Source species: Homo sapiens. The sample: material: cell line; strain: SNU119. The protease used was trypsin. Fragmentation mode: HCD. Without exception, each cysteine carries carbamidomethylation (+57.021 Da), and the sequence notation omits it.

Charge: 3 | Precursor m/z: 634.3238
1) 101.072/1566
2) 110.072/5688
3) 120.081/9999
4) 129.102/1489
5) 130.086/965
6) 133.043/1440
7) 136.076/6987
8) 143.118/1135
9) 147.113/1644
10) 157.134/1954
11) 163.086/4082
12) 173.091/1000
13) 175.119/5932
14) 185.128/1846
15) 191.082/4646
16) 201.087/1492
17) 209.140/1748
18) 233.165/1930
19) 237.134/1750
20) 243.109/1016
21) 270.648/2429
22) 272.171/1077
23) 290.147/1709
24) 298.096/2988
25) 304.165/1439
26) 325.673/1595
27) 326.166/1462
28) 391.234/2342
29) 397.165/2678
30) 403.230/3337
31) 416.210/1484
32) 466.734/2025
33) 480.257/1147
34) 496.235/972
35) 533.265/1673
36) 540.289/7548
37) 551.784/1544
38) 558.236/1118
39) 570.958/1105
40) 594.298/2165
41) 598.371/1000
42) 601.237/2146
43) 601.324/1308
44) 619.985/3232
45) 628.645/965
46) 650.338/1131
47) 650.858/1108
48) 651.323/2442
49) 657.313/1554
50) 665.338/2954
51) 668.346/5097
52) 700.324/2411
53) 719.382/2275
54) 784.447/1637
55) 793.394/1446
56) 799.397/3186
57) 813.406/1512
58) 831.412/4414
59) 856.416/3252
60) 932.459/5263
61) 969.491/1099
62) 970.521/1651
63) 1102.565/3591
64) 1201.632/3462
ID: (carb)-FICHVVGITYQHIDR
Match probability: 99%
Next best: none
PTMs: carbamylation on the N-terminus; Intensity explained: 75%; Protein match: Eukaryotic translation initiation factor 3 subunit K (EIF3K, Q9UBQ5); Residues: 141-155; Organism: Homo sapiens; Neutral mass: 1899.950 Da; Order not fixed by the main ion series: none
Annotated peaks:
imm Q	101.072
imm H	110.072
imm F	120.081
imm C(cam)	133.043
imm Y	136.076
a1	163.086
y1	175.119
b1	191.082
internal HV-CO	209.140
internal HV	237.134
y4++	270.648
y2	290.147
internal CH	298.096
b2	304.165
y5-H2O++	325.673
y5-NH3++	326.166
internal CHV	397.165
y3	403.230
y6++	416.210
y7++	466.734
internal CHVV	496.235
y13+++	533.265
y4	540.289
y9++	551.784
y10++	601.324
precursor-NH3+++	628.645
y5-H2O	650.338
y11++	650.858
y5-NH3	651.323
y5	668.346
b5	700.324
y12++	719.382
b6	799.397
y6-H2O	813.406
y6	831.412
b7	856.416
y7	932.459
b8	969.491
y9	1102.565
y10	1201.632